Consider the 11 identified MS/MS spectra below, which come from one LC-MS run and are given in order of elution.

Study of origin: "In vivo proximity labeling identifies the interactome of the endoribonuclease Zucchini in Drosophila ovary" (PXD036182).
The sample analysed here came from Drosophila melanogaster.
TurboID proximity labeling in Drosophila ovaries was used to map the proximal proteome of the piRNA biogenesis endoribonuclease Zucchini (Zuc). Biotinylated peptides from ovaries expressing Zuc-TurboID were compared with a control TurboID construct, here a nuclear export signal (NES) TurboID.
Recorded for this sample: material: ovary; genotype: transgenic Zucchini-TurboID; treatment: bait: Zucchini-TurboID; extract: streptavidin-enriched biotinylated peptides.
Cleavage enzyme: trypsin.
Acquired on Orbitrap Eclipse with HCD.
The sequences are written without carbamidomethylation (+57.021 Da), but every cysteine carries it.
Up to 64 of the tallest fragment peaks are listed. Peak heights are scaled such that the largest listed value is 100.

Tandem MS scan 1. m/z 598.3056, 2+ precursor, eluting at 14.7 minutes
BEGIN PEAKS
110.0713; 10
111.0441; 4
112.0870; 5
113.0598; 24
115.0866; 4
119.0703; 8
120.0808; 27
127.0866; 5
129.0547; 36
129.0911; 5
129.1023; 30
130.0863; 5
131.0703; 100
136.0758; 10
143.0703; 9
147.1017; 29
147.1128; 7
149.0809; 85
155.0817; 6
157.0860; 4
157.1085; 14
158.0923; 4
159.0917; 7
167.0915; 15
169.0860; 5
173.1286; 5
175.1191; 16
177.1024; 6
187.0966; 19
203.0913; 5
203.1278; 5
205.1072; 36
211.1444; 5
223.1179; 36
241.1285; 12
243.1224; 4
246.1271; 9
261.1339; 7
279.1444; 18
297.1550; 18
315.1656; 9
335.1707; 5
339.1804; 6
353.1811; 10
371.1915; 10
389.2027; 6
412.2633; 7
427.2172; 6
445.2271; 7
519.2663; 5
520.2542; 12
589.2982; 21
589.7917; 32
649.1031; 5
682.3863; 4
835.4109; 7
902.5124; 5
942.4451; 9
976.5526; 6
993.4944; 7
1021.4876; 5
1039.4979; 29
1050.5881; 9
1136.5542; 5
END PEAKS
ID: RPPYYGTWR (99%)
Precursor mass error: +2.7 ppm
Backbone bonds with an ion: 5 of 8
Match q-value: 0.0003
Interpreted peaks: y1 at 175.1191, y4 at 519.2663, y7 at 942.4451, y8 at 1039.4979, y8²⁺ at 520.2542, b7 at 835.4109, b8 at 1021.4876, y1-H2O at 157.1085, y1-NH3 at 158.0923, a8 at 993.4944, p-H2O²⁺ at 589.2982, p-NH3²⁺ at 589.7917, imm. R-NH3 at 112.0870, imm. Y at 136.0758, imm. W at 159.0917

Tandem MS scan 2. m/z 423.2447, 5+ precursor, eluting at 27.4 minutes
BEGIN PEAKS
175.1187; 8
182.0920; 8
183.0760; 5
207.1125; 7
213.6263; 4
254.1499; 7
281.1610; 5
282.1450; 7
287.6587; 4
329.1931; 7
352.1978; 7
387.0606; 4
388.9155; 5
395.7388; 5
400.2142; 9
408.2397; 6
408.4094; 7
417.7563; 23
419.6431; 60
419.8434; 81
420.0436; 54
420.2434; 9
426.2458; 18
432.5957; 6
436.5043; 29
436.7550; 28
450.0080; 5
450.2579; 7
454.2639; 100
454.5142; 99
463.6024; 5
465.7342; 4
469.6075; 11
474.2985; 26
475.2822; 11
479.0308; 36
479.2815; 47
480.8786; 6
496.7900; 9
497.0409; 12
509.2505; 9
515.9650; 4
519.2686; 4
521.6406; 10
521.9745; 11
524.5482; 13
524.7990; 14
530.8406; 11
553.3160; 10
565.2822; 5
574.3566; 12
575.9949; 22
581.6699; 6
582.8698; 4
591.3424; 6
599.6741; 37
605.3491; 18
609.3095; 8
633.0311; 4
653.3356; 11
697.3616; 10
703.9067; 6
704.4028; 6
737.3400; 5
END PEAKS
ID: QAVAYRQMSLLLRRPPGR (90%)
Precursor mass error: -1.3 ppm
Backbone bonds with an ion: 8 of 17
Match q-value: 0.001
Interpreted peaks: y1 at 175.1187, y3 at 329.1931, y4 at 426.2458, y4²⁺ at 213.6263, y10²⁺ at 582.8698, y10³⁺ at 388.9155, y11³⁺ at 432.5957, y12³⁺ at 475.2822, y14³⁺ at 581.6699, y15³⁺ at 605.3491, y7-NH3²⁺ at 417.7563, y8-NH3²⁺ at 474.2985, y9-NH3²⁺ at 530.8406, y10-NH3²⁺ at 574.3566, y12-NH3²⁺ at 703.9067, b2-H2O at 182.0920, b2-NH3 at 183.0760, b3-H2O at 281.1610, b3-NH3 at 282.1450, b4-H2O at 352.1978, b7-H2O²⁺ at 400.2142, b8-H2O²⁺ at 465.7342, b9-H2O²⁺ at 509.2505, p-H2O⁵⁺ at 419.6431, p-NH3⁵⁺ at 419.8434, internal-AYRQ at 519.2686, p-NH3⁵⁺+i at 420.0436, p-NH3⁵⁺+2i at 420.2434, y12-NH3²⁺+i at 704.4028

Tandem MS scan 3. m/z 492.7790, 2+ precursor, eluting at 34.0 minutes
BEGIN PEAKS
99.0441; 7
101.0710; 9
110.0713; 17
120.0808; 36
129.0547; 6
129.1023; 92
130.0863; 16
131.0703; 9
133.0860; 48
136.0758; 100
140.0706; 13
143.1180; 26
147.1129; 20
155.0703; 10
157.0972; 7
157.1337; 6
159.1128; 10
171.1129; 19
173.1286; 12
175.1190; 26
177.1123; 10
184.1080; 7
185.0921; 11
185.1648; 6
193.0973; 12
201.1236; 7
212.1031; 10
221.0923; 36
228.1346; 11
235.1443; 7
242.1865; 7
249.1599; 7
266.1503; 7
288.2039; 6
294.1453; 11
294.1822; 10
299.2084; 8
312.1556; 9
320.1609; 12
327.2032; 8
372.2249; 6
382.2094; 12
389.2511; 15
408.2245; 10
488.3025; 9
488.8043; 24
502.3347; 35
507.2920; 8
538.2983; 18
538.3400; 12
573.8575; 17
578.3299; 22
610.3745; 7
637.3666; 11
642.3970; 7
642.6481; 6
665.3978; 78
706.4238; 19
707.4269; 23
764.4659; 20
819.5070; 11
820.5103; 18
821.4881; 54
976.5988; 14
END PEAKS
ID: YGVYITLR (99%)
Precursor mass error: -0.6 ppm
Backbone bonds with an ion: 7 of 7
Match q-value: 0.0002
Interpreted peaks: y1 at 175.1190, y2 at 288.2039, y3 at 389.2511, y4 at 502.3347, y5 at 665.3978, y6 at 764.4659, y7 at 821.4881, b2 at 221.0923, b3 at 320.1609, y3-NH3 at 372.2249, a2 at 193.0973, imm. Y at 136.0758
Probably co-isolated: QTVAVGVIKAVNFK (3+, m/z 491.96): y1 at 147.1129, y2 at 294.1822, y3 at 408.2245, y4 at 507.2920, y5 at 578.3299, y6 at 706.4238, y7 at 819.5070

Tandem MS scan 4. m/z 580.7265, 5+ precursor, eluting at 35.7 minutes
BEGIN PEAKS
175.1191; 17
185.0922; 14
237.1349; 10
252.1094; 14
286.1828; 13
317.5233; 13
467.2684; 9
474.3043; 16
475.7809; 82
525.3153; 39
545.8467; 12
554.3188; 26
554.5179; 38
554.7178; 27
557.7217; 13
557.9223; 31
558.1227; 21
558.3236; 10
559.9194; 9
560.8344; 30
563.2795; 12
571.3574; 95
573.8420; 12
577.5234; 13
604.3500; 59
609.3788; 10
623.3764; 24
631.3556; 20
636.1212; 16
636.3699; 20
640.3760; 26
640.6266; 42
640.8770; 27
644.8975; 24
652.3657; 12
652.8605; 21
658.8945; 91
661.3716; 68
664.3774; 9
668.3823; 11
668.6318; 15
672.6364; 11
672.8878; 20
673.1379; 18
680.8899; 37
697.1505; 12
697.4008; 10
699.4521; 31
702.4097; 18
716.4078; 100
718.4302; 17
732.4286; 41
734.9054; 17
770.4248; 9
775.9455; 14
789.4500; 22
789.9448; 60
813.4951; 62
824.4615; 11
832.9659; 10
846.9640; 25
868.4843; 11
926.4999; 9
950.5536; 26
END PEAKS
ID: DPEPQVRRVALVAFNSAVHNKPSLVR (99%)
Precursor mass error: +0.7 ppm
Backbone bonds with an ion: 14 of 25
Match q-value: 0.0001
Interpreted peaks: y1 at 175.1191, y4 at 474.3043, y5 at 571.3574, y5²⁺ at 286.1828, y6 at 699.4521, y7 at 813.4951, y8 at 950.5536, y8²⁺ at 475.7809, y8³⁺ at 317.5233, y9²⁺ at 525.3153, y10²⁺ at 560.8344, y11²⁺ at 604.3500, y12²⁺ at 661.3716, y13²⁺ at 734.9054, y14²⁺ at 770.4248, y25⁵⁺ at 557.7217, b11²⁺ at 631.3556, b12²⁺ at 680.8899, b13²⁺ at 716.4078, b14²⁺ at 789.9448, b15²⁺ at 846.9640, y8-NH3²⁺ at 467.2684, y12-H2O²⁺ at 652.3657, y12-NH3²⁺ at 652.8605, a2 at 185.0922, internal-VH at 237.1349, internal-HN at 252.1094, y25⁵⁺+i at 557.9223, y25⁵⁺+2i at 558.1227, y25⁵⁺+3i at 558.3236

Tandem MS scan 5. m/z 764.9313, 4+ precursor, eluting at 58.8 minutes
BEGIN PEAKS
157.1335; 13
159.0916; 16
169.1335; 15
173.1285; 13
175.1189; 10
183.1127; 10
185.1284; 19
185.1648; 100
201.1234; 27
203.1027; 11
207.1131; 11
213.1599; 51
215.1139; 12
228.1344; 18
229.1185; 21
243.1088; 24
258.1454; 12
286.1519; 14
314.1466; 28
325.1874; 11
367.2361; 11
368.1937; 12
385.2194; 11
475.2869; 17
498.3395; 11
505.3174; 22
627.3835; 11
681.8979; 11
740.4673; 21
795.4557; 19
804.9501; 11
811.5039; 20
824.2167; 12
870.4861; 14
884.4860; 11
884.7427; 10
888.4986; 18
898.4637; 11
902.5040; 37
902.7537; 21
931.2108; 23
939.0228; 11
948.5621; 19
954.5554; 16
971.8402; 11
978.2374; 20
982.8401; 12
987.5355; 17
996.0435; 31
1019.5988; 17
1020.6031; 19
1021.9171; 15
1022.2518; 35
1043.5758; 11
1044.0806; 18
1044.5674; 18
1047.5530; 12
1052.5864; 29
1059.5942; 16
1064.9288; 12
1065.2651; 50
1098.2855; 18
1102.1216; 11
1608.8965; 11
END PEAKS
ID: LALSLGGNQVLNTWNLVNGRVAYKTNLK (90%)
Precursor mass error: +1.0 ppm
Backbone bonds with an ion: 9 of 27
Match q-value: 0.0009
Interpreted peaks: y4 at 475.2869, y12²⁺ at 681.8979, y14²⁺ at 795.4557, y15²⁺ at 888.4986, y16²⁺ at 939.0228, y17²⁺ at 996.0435, y18²⁺ at 1052.5864, y19²⁺ at 1102.1216, b2 at 185.1284, y17-NH3²⁺ at 987.5355, y18-H2O²⁺ at 1043.5758, y18-NH3²⁺ at 1044.0806, b4-H2O at 367.2361, a2 at 157.1335, internal-LGG at 228.1344, internal-SLG at 258.1454, imm. W at 159.0916
Probably co-isolated: LVAGGGAVEMAASQLLTRKQVKGPYTAVAHALEIIPR (5+, m/z 764.03): y1 at 175.1189, b2 at 213.1599, y4 at 498.3395, y5 at 627.3835, y6 at 740.4673, y7 at 811.5039, y8 at 948.5621, y9 at 1019.5988

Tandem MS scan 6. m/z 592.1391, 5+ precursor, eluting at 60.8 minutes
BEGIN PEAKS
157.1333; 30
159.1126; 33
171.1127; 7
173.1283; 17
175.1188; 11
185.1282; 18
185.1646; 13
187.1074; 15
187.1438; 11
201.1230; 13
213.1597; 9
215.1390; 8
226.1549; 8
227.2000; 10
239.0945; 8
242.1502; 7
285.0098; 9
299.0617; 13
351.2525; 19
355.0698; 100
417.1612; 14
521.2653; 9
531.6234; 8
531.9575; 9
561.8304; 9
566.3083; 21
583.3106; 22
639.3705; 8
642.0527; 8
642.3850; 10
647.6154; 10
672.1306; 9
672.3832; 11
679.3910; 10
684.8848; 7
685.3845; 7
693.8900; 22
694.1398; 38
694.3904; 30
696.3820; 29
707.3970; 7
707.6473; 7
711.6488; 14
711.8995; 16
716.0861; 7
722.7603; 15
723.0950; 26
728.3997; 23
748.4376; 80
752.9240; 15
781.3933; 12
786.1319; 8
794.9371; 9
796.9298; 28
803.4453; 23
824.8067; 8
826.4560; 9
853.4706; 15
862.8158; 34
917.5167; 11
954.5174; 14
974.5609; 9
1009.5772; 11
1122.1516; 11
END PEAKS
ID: LASVDDIPKALKLHSTELFSRFITVR (90%)
Precursor mass error: +1.5 ppm
Backbone bonds with an ion: 12 of 25
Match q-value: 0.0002
Interpreted peaks: y1 at 175.1188, y11²⁺ at 684.8848, y12²⁺ at 728.3997, y13²⁺ at 796.9298, y13³⁺ at 531.6234, y14²⁺ at 853.4706, y15²⁺ at 917.5167, y17²⁺ at 1009.5772, y18³⁺ at 716.0861, y19²⁺ at 1122.1516, y19³⁺ at 748.4376, y20³⁺ at 786.1319, y22³⁺ at 862.8158, b2 at 185.1282, a2 at 157.1333, internal-SVDD at 417.1612, y13³⁺+i at 531.9575, y11²⁺+i at 685.3845

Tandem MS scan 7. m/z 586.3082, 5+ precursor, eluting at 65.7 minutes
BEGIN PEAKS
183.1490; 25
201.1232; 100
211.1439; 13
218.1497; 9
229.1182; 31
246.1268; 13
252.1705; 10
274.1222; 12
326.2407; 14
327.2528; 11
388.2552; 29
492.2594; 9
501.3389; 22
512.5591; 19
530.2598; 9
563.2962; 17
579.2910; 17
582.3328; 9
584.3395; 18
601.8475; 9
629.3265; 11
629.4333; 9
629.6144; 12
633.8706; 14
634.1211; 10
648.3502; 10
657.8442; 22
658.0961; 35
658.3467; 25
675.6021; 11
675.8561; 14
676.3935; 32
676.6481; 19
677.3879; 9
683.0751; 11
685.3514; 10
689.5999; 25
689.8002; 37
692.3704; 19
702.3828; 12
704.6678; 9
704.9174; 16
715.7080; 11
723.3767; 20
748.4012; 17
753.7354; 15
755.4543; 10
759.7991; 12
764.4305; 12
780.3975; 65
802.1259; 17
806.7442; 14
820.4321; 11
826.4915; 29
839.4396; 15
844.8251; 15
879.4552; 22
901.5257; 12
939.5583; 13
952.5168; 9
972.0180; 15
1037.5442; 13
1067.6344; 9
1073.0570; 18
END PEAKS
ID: DIAPLCLAMSTFKLREELEQHIANK (90%)
Precursor mass error: +0.0 ppm
Backbone bonds with an ion: 8 of 24
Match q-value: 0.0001
Interpreted peaks: y5 at 582.3328, y7 at 839.4396, y8 at 952.5168, y16²⁺ at 972.0180, y16³⁺ at 648.3502, y17²⁺ at 1037.5442, y18²⁺ at 1073.0570, y18³⁺ at 715.7080, y20³⁺ at 806.7442, b2 at 229.1182, a2 at 201.1232

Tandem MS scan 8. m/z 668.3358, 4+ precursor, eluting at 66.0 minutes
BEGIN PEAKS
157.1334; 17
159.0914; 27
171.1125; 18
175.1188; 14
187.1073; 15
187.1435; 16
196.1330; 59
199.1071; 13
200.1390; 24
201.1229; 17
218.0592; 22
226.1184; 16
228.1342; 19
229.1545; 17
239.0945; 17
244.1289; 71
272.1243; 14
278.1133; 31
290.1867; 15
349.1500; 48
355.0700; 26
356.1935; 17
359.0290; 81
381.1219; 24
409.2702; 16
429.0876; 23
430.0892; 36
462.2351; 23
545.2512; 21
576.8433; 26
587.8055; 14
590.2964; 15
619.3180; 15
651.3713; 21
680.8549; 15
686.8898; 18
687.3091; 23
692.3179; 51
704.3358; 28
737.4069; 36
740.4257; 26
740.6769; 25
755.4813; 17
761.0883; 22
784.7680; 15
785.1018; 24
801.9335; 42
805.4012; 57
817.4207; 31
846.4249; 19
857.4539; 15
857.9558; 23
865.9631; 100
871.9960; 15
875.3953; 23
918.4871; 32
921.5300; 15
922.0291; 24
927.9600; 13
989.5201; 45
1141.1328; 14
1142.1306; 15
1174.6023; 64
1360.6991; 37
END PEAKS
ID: YNAIQNIYGCISVGQAIIFCHTK (99%)
Precursor mass error: +1.8 ppm
Backbone bonds with an ion: 13 of 22
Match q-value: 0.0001
Interpreted peaks: y4 at 545.2512, y5 at 692.3179, y6 at 805.4012, y7 at 918.4871, y8 at 989.5201, y10 at 1174.6023, y10²⁺ at 587.8055, y12 at 1360.6991, y12²⁺ at 680.8549, b2 at 278.1133, b3 at 349.1500, b4 at 462.2351, b5 at 590.2964, b6 at 704.3358, b7 at 817.4207, b6-NH3 at 687.3091, internal-SVG-H2O at 226.1184, internal-SVG at 244.1289, internal-IQN at 356.1935, internal-YGC at 381.1219

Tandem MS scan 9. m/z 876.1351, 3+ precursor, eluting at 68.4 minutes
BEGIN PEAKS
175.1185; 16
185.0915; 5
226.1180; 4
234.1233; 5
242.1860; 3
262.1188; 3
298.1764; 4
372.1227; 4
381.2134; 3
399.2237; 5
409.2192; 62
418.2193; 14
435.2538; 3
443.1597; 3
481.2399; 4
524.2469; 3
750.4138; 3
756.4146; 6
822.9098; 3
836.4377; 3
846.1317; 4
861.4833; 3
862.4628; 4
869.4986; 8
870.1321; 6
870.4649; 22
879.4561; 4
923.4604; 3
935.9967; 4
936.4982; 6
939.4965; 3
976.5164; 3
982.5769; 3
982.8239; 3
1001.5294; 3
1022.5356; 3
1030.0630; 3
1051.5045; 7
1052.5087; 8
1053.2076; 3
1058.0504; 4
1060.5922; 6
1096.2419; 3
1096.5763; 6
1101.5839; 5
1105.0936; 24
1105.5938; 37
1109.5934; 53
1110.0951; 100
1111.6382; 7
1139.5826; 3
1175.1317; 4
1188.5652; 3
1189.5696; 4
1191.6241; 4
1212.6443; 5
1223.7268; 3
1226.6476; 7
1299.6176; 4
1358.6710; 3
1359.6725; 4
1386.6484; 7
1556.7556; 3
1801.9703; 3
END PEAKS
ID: NFRPQIIIAGISCYSRLLDYAR (90%)
Precursor mass error: -0.6 ppm
Backbone bonds with an ion: 10 of 21
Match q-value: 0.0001
Interpreted peaks: y1 at 175.1185, y3 at 409.2192, y4 at 524.2469, y6 at 750.4138, y14²⁺ at 822.9098, y15²⁺ at 879.4561, y16²⁺ at 935.9967, y19²⁺ at 1105.0936, b2 at 262.1188, b3 at 418.2193, b6 at 756.4146, b7 at 869.4986, b7²⁺ at 435.2538, b8 at 982.5769, b11 at 1223.7268, b19²⁺ at 1109.5934, b21²⁺ at 1226.6476, y8-NH3 at 976.5164, y9-NH3 at 1139.5826, y10-NH3 at 1299.6176, y11-NH3 at 1386.6484, y13-NH3 at 1556.7556, y19-NH3²⁺ at 1096.5763, a2 at 234.1233, p-H2O³⁺ at 870.1321, p-NH3³⁺ at 870.4649, internal-PQ at 226.1180, y16²⁺+i at 936.4982, y19²⁺+i at 1105.5938, b19²⁺+i at 1110.0951

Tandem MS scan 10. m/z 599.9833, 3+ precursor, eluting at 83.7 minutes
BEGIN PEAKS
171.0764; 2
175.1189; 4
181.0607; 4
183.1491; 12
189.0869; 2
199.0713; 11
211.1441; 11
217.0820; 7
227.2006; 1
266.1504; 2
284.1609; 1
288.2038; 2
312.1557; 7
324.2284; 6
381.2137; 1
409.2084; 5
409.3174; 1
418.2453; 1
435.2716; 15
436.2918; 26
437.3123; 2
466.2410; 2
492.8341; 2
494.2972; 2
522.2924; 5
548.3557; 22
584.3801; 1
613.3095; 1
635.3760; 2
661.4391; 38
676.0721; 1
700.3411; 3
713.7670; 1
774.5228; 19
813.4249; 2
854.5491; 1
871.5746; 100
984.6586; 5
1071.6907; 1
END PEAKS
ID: AGASGVIQAMVLSFGSFR (90%)
Precursor mass error: +2.1 ppm
Backbone bonds with an ion: 5 of 17
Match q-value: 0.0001
Interpreted peaks: y1 at 175.1189, y4 at 466.2410, y5 at 613.3095, y6 at 700.3411, y7 at 813.4249
Probably co-isolated: ESLPLLIFLR (2+, m/z 600.87): b2 at 217.0820, y2 at 288.2038, y3 at 435.2716, y4 at 548.3557, y5 at 661.4391, y6 at 774.5228, y7 at 871.5746, y8 at 984.6586, y9 at 1071.6907

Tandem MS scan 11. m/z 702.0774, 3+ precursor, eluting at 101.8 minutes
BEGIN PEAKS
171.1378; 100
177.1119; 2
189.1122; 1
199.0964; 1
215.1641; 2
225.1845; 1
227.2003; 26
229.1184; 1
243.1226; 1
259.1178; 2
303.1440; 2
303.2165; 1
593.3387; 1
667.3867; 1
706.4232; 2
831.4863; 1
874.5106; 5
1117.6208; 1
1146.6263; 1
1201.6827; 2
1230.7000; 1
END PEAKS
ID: IDLTPILHDVLPALGTFLR (90%)
Precursor mass error: +0.6 ppm
Backbone bonds with an ion: 7 of 18
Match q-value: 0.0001
Interpreted peaks: y5 at 593.3387, y6 at 706.4232, y8 at 874.5106, y11 at 1201.6827, y15²⁺ at 831.4863, b2 at 229.1184, b10 at 1117.6208, b11 at 1230.7000